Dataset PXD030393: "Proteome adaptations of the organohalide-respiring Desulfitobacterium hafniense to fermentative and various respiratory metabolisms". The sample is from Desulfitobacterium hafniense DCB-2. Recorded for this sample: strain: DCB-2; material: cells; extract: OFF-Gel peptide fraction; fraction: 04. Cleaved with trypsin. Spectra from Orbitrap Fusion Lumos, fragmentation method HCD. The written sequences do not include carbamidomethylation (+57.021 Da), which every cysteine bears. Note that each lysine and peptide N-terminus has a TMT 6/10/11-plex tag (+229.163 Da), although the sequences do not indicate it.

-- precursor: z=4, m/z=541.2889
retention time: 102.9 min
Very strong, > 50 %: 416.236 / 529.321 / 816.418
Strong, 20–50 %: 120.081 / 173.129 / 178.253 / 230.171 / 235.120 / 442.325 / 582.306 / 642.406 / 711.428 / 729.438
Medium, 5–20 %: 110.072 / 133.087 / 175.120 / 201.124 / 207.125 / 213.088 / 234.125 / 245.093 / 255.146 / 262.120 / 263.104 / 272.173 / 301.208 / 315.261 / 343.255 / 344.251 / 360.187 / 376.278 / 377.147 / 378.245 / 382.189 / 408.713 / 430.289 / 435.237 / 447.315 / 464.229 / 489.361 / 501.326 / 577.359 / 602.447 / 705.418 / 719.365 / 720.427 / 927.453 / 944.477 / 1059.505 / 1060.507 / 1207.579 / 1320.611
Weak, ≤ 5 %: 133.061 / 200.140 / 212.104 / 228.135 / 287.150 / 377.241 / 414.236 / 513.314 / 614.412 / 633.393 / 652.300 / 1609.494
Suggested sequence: ADLISINFDQPHFYPR
Estimated confidence: secure
Molecular formula: C98[13C]4H149N24[15N]O27
Calculated monoisotopic mass: 2161.1159 Da
Error: +4.9 ppm
Matched intensity: 75%
Backbone bonds with an ion: 14 of 15
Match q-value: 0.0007
Species: Desulfitobacterium hafniense
Precursor neutral mass: 2161.126 Da
Residues whose order the peaks leave open: N7-F8
Marked peaks:
mz,ion
175.12,y(1) +R
272.17,y(2) +P
435.24,y(3) +Y
582.31,y(4) +F
719.37,y(5) +H
360.19,y(5)(2+)
816.42,y(6) +P
408.71,y(6)(2+)
944.48,y(7) +Q
1059.51,y(8) +D
1320.61,y(10) +NF
301.21,b(1) +A
416.24,b(2) +D
529.32,b(3) +L
642.41,b(4) +I
729.44,b(5) +S
255.15,y(2)-NH3
927.45,y(7)-NH3
464.23,y(7)-NH3(2+)
652.30,y(10)-NH3(2+)
711.43,b(5)-H2O
501.33,a(3)
614.41,a(4)
173.13,internal-IS-CO
200.14,internal-IN-CO
201.12,internal-IS
207.13,internal-PH-CO
228.14,internal-IN
234.13,internal-NF-CO
235.12,internal-PH
262.12,internal-NF
263.10,internal-FD
377.15,internal-NFD
382.19,internal-PHF
110.07,immonium H
120.08,immonium F
230.17,whole tag
1060.51,y(8) 13C